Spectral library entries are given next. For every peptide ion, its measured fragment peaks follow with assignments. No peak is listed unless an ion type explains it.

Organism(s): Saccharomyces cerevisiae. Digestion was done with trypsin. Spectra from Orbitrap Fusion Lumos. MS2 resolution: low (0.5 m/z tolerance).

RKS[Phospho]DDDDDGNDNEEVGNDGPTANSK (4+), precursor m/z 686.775
129.14 / 47 = a1 or y1-H2O
419.28 / 48 = y4
514.43 / 45 = b8++
617.34 / 49 = y6
674.44 / 100 = y7
675.44 / 48 = y7 iso1
778.93 / 48 = b13++
789.41 / 45 = y8
960.48 / 41 = y10
1059.56 / 38 = y11
Confidence: 99%

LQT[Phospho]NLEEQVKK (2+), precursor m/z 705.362
129.16 / 96 = y1-H2O
147.15 / 55 = y1
225.16 / 55 = b2-NH3
242.21 / 72 = b2
275.27 / 49 = y2
325.18 / 22 = b3-H3PO4
374.34 / 26 = y3
502.35 / 19 = y4
535.86 / 52 = y9-H3PO4++
631.13 / 52 = y5
632.44 / 17 = b5-H2O or b10++
656.67 / 61 = p-H3PO4++
760.37 / 50 = y6
873.44 / 29 = y7
874.58 / 16 = y7 iso1
987.56 / 48 = y8
988.55 / 19 = y8 iso1
1070.70 / 100 = y9-H3PO4
1071.60 / 56 = y9-H3PO4 iso1
Confidence: 99%